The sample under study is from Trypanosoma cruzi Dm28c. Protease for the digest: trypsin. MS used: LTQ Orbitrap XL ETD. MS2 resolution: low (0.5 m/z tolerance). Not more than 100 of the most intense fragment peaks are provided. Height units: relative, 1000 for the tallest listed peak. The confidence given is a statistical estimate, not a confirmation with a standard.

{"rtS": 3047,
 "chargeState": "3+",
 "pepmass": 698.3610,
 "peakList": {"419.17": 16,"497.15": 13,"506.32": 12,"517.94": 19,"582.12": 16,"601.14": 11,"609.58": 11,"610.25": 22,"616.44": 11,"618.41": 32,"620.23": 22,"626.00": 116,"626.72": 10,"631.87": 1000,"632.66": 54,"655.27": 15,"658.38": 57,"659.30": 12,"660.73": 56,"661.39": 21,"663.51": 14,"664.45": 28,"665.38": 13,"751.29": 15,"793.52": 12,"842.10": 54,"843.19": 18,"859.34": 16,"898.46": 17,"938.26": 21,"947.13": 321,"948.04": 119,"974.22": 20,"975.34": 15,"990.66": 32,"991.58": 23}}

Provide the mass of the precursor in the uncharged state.
Take the m/z, subtract 1.00728, multiply what remains by 3, and you get 2092.061 Da.

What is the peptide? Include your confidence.
ISPLNGVHGMIDSNPEALTK - 99%

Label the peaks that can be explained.
626.00 (y18-NH3 3+ or y18-H2O 3+), 631.87 (y18 3+), 658.38 (y6), 659.30 (y6 M+1), 660.73 (y19 3+), 661.39 (b13 2+), 947.13 (y18 2+), 990.66 (y19 2+)

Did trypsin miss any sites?
None were missed.

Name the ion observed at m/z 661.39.
The ion observed at m/z 661.39 is b13 2+. It represents the first 13 residues (ISPLNGVHGMIDS), charge 2+.

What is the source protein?
Prostaglandin F2alpha synthase (TCDM_00059, V5BT91), residues 250 to 269.